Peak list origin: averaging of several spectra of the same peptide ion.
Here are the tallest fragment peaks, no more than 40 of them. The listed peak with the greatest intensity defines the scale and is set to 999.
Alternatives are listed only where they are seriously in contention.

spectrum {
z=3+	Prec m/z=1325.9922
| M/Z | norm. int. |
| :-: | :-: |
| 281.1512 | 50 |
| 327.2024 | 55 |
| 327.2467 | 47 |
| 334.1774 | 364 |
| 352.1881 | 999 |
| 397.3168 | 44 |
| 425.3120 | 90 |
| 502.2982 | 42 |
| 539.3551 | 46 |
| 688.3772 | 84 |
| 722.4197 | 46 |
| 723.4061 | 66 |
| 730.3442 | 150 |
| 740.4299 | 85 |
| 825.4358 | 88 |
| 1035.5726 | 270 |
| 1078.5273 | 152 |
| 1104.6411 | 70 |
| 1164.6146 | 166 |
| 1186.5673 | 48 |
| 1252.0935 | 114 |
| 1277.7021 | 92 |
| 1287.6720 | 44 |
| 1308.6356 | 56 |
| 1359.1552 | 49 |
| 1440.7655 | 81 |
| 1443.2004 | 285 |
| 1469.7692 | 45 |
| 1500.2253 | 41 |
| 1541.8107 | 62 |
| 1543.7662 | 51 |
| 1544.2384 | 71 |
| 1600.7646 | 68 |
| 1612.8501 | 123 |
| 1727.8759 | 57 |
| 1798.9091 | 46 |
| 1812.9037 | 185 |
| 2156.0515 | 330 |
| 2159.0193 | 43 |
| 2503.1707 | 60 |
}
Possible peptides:
* YRVILVNSNP[+15.9949]ATIM[+15.9949]TDPEMADATYIEPIHWEVVR - 0.75
* YRVILVNSNPATIM[+15.9949]TDPEM[+15.9949]ADATYIEPIHWEVVR - 0.15
Too few site-determining ions to place the modification firmly.
Peak identities for the first candidate:
  327.2024 LVN internal
  425.3120 VILV internal
  502.2982 y4
  688.3772 y5
  825.4358 y6
  1035.5726 y8
  1078.5273 y18(2+)
  1164.6146 y9
  1186.5673 y20(2+)
  1277.7021 y10
  1440.7655 y11
  1541.8107 y12
  1612.8501 y13
  1727.8759 y14
  1798.9091 y15
  2156.0515 y18

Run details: Organism: Escherichia coli. Fragmentation mode: HCD.